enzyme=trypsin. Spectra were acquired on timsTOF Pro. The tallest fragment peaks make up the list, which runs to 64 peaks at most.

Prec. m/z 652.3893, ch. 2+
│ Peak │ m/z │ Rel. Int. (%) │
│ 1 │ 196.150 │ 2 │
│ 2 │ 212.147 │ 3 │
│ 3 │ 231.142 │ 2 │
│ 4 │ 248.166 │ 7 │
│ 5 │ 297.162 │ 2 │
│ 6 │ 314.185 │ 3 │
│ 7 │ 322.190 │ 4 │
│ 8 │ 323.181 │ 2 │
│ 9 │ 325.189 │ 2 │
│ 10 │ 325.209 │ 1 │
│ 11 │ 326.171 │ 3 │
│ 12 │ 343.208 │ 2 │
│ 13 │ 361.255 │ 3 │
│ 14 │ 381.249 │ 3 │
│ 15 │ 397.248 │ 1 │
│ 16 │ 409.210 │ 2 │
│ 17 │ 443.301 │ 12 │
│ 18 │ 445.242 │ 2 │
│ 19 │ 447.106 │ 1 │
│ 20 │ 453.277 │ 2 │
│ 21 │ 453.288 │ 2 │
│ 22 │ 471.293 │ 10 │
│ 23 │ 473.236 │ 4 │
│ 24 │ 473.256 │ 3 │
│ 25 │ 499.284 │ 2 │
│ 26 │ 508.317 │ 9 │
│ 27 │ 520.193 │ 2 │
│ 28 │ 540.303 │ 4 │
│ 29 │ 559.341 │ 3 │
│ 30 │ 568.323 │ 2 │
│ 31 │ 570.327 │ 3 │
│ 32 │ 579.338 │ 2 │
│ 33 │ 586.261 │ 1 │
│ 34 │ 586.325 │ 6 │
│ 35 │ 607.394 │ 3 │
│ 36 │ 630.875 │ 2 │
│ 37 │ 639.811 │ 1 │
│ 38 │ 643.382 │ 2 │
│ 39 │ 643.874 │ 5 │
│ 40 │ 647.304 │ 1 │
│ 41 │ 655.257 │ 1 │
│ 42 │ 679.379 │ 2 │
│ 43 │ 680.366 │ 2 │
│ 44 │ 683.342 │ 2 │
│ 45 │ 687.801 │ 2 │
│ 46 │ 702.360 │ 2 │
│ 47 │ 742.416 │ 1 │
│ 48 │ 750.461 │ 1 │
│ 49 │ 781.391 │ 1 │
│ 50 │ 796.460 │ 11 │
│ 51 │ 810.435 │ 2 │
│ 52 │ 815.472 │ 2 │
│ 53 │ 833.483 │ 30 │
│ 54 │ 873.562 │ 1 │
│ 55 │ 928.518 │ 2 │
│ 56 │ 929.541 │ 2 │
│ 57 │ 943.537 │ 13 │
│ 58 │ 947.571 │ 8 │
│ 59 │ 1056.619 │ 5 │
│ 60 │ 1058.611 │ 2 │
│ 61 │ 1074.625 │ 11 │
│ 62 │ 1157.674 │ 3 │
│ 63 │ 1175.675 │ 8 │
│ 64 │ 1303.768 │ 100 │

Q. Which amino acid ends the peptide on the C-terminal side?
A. Residue: lysine (K).

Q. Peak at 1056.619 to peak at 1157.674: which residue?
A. Spacing 101.055 -> threonine (T), residue mass 101.048.

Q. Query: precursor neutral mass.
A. 1302.764 Da. Working: subtract the proton mass 1.00728 from the m/z, then multiply by 2.

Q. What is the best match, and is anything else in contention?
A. {"KTQIPEVFLTK": 0.99}

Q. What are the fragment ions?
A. 248.166 (y2), 326.171 (internal PEV), 443.301 (a4), 453.288 (b4-H2O), 471.293 (b4), 508.317 (y4), 570.327 (b10-H2O++), 579.338 (b10++), 586.325 (internal PEVFL), 607.394 (y5), 643.382 (parent-H2O++), 643.874 (parent-NH3++), 679.379 (b6-H2O), 680.366 (b6-NH3), 796.460 (b7), 815.472 (y7-H2O), 833.483 (y7), 929.541 (y8-NH3), 943.537 (b8), 1056.619 (b9), 1074.625 (y9), 1157.674 (b10), 1175.675 (y10), 1303.768 (parent)

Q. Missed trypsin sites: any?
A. Count: 1. Location: after K1.